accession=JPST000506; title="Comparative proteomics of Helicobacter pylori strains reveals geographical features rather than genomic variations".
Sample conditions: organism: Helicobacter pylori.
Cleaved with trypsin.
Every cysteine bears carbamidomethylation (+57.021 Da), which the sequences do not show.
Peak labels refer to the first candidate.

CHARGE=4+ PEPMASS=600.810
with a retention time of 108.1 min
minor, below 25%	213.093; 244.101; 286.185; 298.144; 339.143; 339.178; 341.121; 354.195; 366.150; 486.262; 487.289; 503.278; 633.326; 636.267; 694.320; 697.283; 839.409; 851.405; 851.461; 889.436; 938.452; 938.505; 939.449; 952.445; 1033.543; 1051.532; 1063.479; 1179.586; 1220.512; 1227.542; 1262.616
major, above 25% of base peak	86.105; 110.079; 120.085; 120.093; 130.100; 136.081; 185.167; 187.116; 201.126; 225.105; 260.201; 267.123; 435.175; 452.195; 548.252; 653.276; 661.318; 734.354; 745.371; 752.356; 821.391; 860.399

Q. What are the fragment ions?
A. y2 260.201; b3 286.185; int SHN 339.143; int HNN 366.150; y4-NH3 486.262; y4 503.278; y6 745.371; b8 851.461; y7 860.399; y15²⁺ 889.436; b9 938.452; b10-H2O 1033.543; b10 1051.532; b11 1179.586; b12-H2O 1262.616

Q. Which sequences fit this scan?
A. VSVISHNNSLQTFLDNQQDLK 0.99

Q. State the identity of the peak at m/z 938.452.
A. The ion observed at m/z 938.452 is b9. It represents the first 9 residues (VSVISHNNS), charge 1+.

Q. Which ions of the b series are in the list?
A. b3, b8, b9, b10 and b11.

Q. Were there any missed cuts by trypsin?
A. No missed cleavages.